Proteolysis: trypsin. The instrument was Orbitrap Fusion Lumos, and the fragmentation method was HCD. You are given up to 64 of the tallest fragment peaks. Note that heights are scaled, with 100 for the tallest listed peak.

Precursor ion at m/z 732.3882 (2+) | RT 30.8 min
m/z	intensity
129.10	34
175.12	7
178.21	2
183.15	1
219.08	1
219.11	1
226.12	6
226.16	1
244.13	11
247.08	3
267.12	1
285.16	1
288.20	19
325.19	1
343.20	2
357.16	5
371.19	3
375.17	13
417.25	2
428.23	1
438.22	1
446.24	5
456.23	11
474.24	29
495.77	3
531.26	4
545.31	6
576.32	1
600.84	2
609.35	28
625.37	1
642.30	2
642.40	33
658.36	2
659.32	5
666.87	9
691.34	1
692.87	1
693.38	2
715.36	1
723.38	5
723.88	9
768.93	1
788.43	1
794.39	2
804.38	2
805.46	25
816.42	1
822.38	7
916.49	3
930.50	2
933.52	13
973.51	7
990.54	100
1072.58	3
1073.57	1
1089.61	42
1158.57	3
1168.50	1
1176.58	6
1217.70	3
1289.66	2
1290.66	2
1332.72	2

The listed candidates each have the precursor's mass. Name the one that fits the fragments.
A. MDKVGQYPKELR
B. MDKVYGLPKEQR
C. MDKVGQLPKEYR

A: MDKVGQYPKELR.

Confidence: 99%
What each peak is:
- y1, 175.12
- a2, 219.08
- int PK, 226.16
- int DK, 244.13
- b2, 247.08
- int VGQ, 285.16
- y2, 288.20
- int DKV, 343.20
- b3-H2O, 357.16
- b3, 375.17
- y3, 417.25
- a4, 446.24
- b4-H2O, 456.23
- b4, 474.24
- y8^2, 495.77
- b5, 531.26
- y9^2, 545.31
- y10-NH3^2, 600.84
- y10^2, 609.35
- y5-NH3, 625.37
- b6-NH3, 642.30
- y5, 642.40
- y11-NH3^2, 658.36
- b6, 659.32
- y11^2, 666.87
- prec-H2O^2, 723.38
- prec-NH3^2, 723.88
- y6-NH3, 788.43
- a7, 794.39
- b7-H2O, 804.38
- y6, 805.46
- b7, 822.38
- y7-NH3, 916.49
- y7, 933.52
- y8-NH3, 973.51
- y8, 990.54
- y9-NH3, 1072.58
- y9, 1089.61
- b10-H2O, 1158.57
- b10, 1176.58
- y10, 1217.70
- b11, 1289.66
- b11 isotope, 1290.66
- y11, 1332.72